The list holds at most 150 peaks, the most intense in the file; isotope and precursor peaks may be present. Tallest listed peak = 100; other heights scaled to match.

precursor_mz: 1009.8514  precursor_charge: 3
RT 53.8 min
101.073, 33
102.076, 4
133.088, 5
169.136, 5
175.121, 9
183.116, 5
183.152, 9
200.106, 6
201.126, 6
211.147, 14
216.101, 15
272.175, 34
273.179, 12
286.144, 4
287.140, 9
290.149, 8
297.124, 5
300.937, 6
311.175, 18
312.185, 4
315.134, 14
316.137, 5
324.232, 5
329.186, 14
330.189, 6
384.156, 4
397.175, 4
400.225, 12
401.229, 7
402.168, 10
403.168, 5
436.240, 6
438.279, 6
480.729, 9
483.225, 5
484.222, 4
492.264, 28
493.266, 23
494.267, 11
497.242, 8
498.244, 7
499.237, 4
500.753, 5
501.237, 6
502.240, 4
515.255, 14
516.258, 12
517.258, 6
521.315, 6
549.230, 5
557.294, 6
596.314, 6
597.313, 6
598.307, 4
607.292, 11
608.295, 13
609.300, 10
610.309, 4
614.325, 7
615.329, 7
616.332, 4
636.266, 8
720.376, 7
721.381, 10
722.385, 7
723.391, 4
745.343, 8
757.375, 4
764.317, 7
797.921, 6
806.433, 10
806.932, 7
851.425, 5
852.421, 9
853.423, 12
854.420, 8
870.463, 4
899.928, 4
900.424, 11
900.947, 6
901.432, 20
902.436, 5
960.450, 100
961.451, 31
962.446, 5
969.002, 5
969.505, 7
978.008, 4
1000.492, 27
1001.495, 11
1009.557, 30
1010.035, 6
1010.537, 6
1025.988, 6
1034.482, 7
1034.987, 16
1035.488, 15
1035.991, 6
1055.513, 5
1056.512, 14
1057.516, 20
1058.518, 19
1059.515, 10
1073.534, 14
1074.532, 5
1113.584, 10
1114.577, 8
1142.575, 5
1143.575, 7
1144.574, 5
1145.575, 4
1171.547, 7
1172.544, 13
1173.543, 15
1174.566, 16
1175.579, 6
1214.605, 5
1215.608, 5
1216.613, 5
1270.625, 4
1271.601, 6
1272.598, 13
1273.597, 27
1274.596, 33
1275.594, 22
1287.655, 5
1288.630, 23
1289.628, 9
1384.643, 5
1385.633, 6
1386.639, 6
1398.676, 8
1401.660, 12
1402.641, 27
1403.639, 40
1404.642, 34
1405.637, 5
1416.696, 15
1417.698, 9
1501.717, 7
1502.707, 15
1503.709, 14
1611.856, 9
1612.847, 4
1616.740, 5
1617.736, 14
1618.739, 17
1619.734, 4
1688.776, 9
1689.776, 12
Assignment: NYSTHAAGVVLSSEPLINTLPVQSGSDDR
Chance of being right: 0.99
Formula: C129H207N37O47
Error: +12.5 ppm
Explained intensity: 33%
Backbone bonds with an ion: 14 of 28
Measured neutral mass: 3026.532 Da
Assigned peaks:
ion	m/z
immonium Q	101.07
immonium Q iso1	102.08
y1	175.12
int(AAG)	200.11
y2	290.15
int(INT-H2O)	311.18
int(PLI)	324.23
int(INT)	329.19
int(INT) iso1	330.19
int(PLIN)	438.28
y9++	480.73
b10++	500.75
y5	549.23
b11++	557.29
y6	636.27
b7	745.34
b15++	757.38
y15-NH3++	797.92
y15++	806.43
y15++ iso1	806.93
b17++	870.46
b9	901.43
b9 iso1	902.44
y9	960.45
y9 iso1	961.45
y9 iso2	962.45
b19-H2O++	969.00
b19-H2O++ iso1	969.51
b19++	978.01
b10	1000.49
b10 iso1	1001.50
y10-H2O	1055.51
y10-NH3	1056.51
y10	1073.53
y10 iso1	1074.53
b11	1113.58
b13-NH3	1270.63
y12-NH3	1271.60
b13	1287.66
y12	1288.63
y12 iso1	1289.63
b14-H2O	1398.68
b14	1416.70
b14 iso1	1417.70
y15	1611.86
y15 iso1	1612.85

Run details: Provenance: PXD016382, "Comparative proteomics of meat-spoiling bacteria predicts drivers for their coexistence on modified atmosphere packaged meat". Experimental condition: material: bacterial cells; medium: meat simulation medium; time: exponential growth phase. The proteins were cleaved with trypsin. The instrument in this experiment was Q Exactive HF-X; ions were fragmented by HCD.